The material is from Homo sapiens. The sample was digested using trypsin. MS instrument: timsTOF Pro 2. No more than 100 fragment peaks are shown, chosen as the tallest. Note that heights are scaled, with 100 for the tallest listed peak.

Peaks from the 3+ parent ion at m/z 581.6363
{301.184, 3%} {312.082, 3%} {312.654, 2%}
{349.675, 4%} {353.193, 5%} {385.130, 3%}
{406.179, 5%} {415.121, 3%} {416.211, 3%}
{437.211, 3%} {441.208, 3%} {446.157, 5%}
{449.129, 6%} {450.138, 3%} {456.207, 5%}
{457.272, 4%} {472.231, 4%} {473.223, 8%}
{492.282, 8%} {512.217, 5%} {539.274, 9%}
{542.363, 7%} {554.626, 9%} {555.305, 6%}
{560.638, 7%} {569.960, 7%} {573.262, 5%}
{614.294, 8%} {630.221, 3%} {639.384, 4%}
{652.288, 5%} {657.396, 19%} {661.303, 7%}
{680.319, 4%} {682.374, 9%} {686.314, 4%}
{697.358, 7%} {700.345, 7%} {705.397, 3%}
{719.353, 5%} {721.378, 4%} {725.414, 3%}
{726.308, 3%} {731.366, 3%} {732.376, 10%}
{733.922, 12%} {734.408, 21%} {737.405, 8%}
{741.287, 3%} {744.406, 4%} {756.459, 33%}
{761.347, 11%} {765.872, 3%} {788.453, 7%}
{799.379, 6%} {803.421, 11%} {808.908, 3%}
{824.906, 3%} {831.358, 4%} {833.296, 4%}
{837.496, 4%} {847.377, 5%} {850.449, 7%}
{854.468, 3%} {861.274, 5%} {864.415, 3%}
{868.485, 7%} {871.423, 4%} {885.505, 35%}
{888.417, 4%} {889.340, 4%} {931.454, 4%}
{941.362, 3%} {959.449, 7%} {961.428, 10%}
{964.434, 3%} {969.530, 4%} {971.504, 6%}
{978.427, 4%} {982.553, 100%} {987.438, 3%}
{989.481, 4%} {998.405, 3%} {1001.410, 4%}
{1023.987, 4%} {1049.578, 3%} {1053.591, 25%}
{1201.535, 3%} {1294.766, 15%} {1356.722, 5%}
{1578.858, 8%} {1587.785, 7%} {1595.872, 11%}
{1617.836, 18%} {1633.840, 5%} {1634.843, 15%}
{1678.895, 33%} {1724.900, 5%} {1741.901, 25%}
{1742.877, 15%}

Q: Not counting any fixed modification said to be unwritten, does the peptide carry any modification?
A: Yes, it has oxidation on M1.

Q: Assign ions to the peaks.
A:
301.184 y(3) +GPK
542.363 y(5) +IK
657.396 y(6) +D
756.459 y(7) +V
885.505 y(8) +E
982.553 y(9) +P
1053.591 y(10) +A
1294.766 y(12) +LK
705.397 y(13)^2 +D
733.922 y(14)^2 +G
1595.872 y(15) +E
449.129 b(4)
761.347 b(7) +LKA
987.438 b(9) +PE
1201.535 b(11) +VD
639.384 y(6)-18
868.485 y(8)-17
725.414 y(14)-17^2
1578.858 y(15)-17
959.449 a(9)
682.374 internal PEVDIK

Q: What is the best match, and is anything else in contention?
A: M[+15.9949]EGDLKAPEVDIKGPK (high, 99%)

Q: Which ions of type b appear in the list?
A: b4, b7, b9 and b11.

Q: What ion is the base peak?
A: For m/z 982.553, the assignment is y(9): the last 9 residues (PEVDIKGPK), charge 1+.

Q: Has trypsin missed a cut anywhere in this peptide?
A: It contains 2, located after K6 and K13.

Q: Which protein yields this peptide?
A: Neuroblast differentiation-associated protein AHNAK (AHNAK, Q09666), residues 4026 to 4041.